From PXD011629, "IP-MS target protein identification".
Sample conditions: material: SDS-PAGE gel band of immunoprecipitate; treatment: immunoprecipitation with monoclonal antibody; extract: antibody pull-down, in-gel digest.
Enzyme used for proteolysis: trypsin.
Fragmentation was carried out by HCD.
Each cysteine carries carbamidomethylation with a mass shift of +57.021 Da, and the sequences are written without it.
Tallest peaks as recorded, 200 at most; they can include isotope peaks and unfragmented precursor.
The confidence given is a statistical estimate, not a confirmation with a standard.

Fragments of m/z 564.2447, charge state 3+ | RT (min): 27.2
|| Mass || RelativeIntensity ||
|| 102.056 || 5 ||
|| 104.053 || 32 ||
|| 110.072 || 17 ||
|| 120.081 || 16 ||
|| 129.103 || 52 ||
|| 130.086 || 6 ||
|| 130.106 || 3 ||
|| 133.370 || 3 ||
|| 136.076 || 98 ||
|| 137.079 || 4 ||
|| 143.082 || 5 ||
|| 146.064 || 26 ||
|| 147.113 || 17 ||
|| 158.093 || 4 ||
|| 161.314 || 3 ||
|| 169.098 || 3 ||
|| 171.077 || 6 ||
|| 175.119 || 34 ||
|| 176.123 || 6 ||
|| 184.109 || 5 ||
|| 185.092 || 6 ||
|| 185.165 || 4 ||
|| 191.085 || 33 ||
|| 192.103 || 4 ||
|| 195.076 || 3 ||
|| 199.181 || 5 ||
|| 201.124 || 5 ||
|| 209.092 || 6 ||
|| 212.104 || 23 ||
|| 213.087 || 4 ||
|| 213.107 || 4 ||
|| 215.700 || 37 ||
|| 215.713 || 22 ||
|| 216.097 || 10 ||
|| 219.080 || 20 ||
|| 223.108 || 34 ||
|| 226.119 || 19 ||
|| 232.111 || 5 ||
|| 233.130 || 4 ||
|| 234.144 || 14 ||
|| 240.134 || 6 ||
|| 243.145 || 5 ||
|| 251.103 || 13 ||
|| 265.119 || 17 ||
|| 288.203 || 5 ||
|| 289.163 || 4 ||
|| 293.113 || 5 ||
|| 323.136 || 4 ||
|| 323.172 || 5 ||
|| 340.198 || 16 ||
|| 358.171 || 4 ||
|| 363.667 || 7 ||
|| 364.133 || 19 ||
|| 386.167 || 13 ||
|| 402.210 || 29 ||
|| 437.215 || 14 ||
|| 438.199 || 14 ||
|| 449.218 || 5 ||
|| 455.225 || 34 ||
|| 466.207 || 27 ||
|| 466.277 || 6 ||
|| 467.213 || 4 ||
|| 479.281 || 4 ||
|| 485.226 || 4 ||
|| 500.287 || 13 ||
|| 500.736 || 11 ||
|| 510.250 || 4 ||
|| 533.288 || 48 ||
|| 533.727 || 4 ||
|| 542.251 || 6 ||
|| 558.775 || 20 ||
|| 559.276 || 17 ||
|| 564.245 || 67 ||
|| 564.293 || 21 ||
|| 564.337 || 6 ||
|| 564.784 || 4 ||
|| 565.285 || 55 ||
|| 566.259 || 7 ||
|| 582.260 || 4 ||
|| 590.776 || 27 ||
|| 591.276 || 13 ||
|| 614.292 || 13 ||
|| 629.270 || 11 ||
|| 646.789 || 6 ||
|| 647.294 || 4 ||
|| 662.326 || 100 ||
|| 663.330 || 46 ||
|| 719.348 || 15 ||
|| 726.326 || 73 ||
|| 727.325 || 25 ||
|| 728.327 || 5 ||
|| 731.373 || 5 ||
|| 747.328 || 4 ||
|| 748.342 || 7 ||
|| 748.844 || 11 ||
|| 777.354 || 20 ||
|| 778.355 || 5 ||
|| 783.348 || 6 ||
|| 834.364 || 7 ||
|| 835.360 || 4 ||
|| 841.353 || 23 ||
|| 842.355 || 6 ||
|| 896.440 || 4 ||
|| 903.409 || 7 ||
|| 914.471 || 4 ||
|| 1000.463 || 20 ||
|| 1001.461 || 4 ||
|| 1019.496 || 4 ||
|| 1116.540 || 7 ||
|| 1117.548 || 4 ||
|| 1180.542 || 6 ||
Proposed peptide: MSYEPNKDPYGSM[Oxidation]R [0.99]
Mods: oxidation on M13 | Elemental formula: C71H107N19O25S2 | Matched intensity: 53% | Bond coverage: 9 of 13 | Measured neutral mass: 1689.712 Da | Order not shown by the fragments: M1-S2, Y3-E4, G11-M13
Assignments:
y1	175.119
y4	466.207
y5	629.270
y6	726.326
y6++	363.667
y7	841.353
y8++	485.226
y9++	542.251
y10	1180.542
y10++	590.776
b2	219.080
y1-NH3	158.093
y4-CH4SO	402.210
y6-CH4SO	662.326
y7-CH4SO	777.354
y9-CH4SO	1019.496
y9-CH4SO++	510.250
y10-CH4SO	1116.540
y10-CH4SO++	558.775
y10-NH3++	582.260
y11-NH3++	646.789
b3-H2O	364.133
a2	191.085
parent+++	564.245
internal-PNK	340.198
internal-NKD	358.171
internal-PNKD	455.225
immonium E	102.056
immonium M	104.053
immonium Y	136.076
immonium Y isotope	137.079
y1 isotope	176.123
y4 isotope	467.213
y10-CH4SO++ isotope	559.276
y10++ isotope	591.276
y11-NH3++ isotope	647.294
y6-CH4SO isotope	663.330
y6 isotope	727.325
y6 2nd isotope	728.327
y7-CH4SO isotope	778.355
y7 isotope	842.355
y10-CH4SO isotope	1117.548